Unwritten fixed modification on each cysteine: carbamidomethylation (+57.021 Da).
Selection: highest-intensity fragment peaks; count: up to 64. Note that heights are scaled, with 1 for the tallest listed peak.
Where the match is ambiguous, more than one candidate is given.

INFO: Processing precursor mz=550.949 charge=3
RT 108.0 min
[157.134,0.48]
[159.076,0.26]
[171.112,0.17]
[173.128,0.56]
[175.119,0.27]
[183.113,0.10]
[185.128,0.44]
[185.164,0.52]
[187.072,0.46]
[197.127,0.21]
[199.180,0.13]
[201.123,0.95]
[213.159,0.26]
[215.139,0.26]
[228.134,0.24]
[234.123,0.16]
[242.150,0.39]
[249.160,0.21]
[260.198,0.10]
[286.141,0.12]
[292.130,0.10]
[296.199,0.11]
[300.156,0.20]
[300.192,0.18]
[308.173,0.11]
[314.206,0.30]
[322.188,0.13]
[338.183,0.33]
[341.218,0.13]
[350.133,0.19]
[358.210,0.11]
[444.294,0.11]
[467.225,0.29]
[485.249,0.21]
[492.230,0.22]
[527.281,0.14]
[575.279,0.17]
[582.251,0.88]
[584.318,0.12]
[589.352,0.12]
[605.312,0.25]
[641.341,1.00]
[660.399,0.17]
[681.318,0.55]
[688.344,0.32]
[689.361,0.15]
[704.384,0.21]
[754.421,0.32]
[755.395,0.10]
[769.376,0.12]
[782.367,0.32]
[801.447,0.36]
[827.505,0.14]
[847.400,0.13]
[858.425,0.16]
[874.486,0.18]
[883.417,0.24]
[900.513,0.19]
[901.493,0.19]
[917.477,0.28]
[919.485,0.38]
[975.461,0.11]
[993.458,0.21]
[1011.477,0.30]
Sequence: GEIQVIGATTVDEYR (99%)
Modifications: none
Elemental formula: C71H115N19O26
Intensity explained: 30%
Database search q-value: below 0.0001
From protein: ATP-dependent Clp protease (clpC, O67325)
Protein positions: 300-314
Species: Aquifex aeolicus
Observed mass: 1649.825 Da
Residues the ladder does not order: G1-E2, Q4-V5, G7-A8
Fragment annotation:
- 159.076: a2
- 175.119: y1
- 187.072: b2
- 242.150: internal-IGA
- 300.156: b3
- 338.183: y2
- 341.218: internal-IQV
- 467.225: y3
- 527.281: b5
- 582.251: y4
- 681.318: y5
- 782.367: y6
- 883.417: y7
- 993.458: y9-H2O
- 1011.477: y9

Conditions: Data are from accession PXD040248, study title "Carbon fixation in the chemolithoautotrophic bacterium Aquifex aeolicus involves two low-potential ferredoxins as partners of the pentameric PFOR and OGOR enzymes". The sample derives from Aquifex aeolicus. The sample: strain: VF5; material: cells; medium: SME mineral medium with thiosulfate under H2/CO2; time: late exponential phase; extract: total protein extract (5% SDS), S-Trap digestion. Protease: trypsin. MS2 spectra: HCD, acquired on Q Exactive.